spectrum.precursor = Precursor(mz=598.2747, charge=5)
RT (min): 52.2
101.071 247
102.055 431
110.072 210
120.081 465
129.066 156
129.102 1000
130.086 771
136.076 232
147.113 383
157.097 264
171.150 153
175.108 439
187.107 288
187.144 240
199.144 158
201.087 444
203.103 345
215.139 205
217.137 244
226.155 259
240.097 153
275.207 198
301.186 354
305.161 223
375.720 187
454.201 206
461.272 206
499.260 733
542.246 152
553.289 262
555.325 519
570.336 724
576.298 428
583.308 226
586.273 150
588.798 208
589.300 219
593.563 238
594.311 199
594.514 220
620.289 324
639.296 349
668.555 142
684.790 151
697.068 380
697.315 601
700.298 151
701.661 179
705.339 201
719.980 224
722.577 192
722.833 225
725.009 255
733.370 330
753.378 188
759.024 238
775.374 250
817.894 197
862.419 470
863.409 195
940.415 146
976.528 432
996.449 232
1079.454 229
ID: TTDVSTPKPAVIHEC[Carbamidomethyl]AEEDDSEN[Deamidated]GEKK
Conf.: probable
Calculated monoisotopic mass: 2986.3350 Da; Error: +0.7 ppm; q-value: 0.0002; Source protein: Ankyrin-2 (ANK2, Q01484); Location: 2554-2580; Measured neutral mass: 2986.337 Da; Residues whose order the peaks leave open: D3-K8, P9-D19, D20-S21, G24-E25
Peak labels: 129.102 y1-H2O, 130.086 y1-NH3, 175.108 a2, 102.055 immonium E, 576.298 y5, 147.113 y1, 203.103 b2, 996.449 precursor+++, 719.980 y19+++, 110.072 immonium H, 454.201 y8++, 461.272 y4, 705.339 y6, 275.207 y2

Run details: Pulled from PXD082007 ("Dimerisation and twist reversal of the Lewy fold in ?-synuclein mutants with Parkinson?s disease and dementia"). Source species: Homo sapiens. Sample conditions: material: brain; extract: sarkosyl-insoluble fraction; method: label-free LC-MS/MS, Q Exactive Plus. Digestion enzyme: trypsin. The method of fragmentation was HCD.